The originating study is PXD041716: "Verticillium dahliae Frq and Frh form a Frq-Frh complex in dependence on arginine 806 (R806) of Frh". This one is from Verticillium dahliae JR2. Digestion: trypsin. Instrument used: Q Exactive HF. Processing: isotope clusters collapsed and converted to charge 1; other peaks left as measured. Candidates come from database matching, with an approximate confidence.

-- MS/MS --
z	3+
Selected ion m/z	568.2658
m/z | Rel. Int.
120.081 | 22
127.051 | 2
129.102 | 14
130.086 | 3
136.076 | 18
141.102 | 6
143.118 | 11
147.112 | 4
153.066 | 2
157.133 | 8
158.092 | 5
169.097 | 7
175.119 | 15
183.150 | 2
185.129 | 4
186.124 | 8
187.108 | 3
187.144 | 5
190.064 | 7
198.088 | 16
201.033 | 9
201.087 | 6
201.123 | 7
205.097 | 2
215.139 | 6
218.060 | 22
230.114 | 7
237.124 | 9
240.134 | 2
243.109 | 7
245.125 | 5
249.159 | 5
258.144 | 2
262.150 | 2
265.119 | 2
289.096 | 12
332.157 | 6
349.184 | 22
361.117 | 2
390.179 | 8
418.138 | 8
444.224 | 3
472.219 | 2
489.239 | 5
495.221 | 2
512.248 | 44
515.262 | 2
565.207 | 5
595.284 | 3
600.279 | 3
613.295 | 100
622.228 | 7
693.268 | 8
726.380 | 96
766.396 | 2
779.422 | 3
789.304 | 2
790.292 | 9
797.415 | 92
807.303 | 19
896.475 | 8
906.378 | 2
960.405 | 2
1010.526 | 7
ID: GC(+57.02)AEFGANVAITYSSR (99%)
Molecular formula: C72H111N21O25S | Precursor mass error: -1.5 ppm | Intensity explained: 81% | Bond coverage: 14 of 15 | Protein: L-xylulose reductase (BJF96_g3324, A0A2J8C9H0) | Species: Verticillium dahliae | Observed mass: 1701.776 Da | Residues the ladder does not order: G1-C2
Identified fragments: 175.119 -> y_1+, 262.150 -> y_2+, 349.184 -> y_3+, 512.248 -> y_4+, 613.295 -> y_5+, 726.380 -> y_6+, 797.415 -> y_7+, 896.475 -> y_8+, 1010.526 -> y_9+, 218.060 -> b_2+, 289.096 -> b_3+, 418.138 -> b_4+, 565.207 -> b_5+, 622.228 -> b_6+, 693.268 -> b_7+, 807.303 -> b_8+, 906.378 -> b_9+, 158.092 -> y_1-NH3+, 245.125 -> y_2-NH3+, 332.157 -> y_3-NH3+, 495.221 -> y_4-NH3+, 595.284 -> y_5-H2O+, 789.304 -> b_8-H2O+, 190.064 -> a_2+, 157.133 -> internal-AI-CO, 185.129 -> internal-AI, 187.144 -> internal-IT-CO, 201.087 -> internal-AE, 205.097 -> internal-FG, 215.139 -> internal-IT, 237.124 -> internal-TY-CO, 243.109 -> internal-GAN, 265.119 -> internal-TY, 361.117 -> internal-C(+57.02)AE, 390.179 -> internal-FGAN, 120.081 -> immonium F, 136.076 -> immonium Y